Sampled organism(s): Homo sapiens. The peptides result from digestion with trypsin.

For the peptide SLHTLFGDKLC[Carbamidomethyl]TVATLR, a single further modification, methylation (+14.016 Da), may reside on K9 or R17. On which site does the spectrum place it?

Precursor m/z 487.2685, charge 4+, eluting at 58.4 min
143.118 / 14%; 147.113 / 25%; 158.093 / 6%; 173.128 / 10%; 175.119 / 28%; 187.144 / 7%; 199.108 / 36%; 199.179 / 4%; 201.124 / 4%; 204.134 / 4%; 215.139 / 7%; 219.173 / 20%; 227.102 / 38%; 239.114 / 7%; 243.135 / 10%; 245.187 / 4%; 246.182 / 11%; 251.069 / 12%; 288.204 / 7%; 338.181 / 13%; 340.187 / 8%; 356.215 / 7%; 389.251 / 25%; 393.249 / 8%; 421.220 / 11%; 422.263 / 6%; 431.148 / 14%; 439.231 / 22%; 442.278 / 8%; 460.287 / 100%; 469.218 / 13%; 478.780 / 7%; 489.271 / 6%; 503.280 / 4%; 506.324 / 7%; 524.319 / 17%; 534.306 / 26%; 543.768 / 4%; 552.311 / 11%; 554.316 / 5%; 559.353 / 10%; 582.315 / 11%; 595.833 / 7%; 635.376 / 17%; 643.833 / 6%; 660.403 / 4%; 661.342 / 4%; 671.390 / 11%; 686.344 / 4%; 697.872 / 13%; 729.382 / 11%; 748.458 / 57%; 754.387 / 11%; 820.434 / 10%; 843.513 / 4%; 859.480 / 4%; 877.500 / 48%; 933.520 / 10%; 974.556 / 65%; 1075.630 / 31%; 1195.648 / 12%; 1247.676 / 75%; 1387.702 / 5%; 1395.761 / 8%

The position is K9, as in SLHTLFGDK[Methyl]LC[Carbamidomethyl]TVATLR. The ion evidence from y1 at 175.119, y3 at 389.251 and y4 at 460.287 matches a modified K9 and not a modification on R17.

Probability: 85%
Ions assigned:
158.093,y1-17
173.128,a2
175.119,y1
187.144,internal TL-28
201.124,b2
215.139,internal TL
239.114,internal HT
288.204,y2
338.181,b3
389.251,y3
421.220,b4-18
439.231,b4
442.278,y4-18
460.287,y4
503.280,y13(3+)
524.319,a5
534.306,b5-18
552.311,b5
559.353,y5
595.833,y10(2+)
643.833,b11(2+)
660.403,y6
697.872,y12(2+)
820.434,y7
933.520,y8
1075.630,y9
1247.676,y11
1387.702,b12